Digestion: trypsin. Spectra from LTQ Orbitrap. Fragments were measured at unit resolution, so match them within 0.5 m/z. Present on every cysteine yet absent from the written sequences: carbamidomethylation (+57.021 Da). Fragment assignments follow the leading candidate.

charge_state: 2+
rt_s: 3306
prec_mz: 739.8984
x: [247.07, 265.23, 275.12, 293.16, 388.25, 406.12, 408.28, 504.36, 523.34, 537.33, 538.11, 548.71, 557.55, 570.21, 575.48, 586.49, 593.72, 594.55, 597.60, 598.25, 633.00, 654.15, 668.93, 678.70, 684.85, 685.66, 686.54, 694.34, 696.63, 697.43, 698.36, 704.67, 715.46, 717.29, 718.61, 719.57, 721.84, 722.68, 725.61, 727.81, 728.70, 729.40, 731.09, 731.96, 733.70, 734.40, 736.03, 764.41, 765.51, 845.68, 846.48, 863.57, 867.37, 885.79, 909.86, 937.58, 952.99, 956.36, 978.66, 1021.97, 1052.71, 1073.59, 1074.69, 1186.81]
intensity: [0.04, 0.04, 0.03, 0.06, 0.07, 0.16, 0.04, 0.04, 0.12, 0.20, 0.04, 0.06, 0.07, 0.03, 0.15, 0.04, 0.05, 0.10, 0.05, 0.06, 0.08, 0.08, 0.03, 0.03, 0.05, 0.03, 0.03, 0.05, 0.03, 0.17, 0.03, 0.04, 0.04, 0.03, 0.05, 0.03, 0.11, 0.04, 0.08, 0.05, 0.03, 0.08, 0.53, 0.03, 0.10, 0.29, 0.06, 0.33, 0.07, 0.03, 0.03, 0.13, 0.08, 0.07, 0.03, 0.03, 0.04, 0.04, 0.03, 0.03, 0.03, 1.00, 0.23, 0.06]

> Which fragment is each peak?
{"408.28": "y3", "523.34": "y4", "594.55": "y5", "764.41": "y7", "863.57": "y8", "1073.59": "y10", "537.33": "y10++", "1186.81": "y11", "293.16": "b2", "406.12": "b3", "715.46": "b6", "845.68": "y8-H2O", "846.48": "y8-NH3", "275.12": "b2-H2O", "388.25": "b3-H2O", "697.43": "b6-H2O", "265.23": "a2", "731.09": "precursor-H2O++", "698.36": "b6-H2O isotope", "765.51": "y7 isotope", "1074.69": "y10 isotope"}

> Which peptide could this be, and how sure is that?
#1 EYIPIVGLADFNK	firm, 99%

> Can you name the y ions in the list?
y3, y4, y5, y7, y8, y10 and y11.

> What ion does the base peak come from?
m/z 1073.59, ion y10, the last 10 residues (PIVGLADFNK), charge 1+.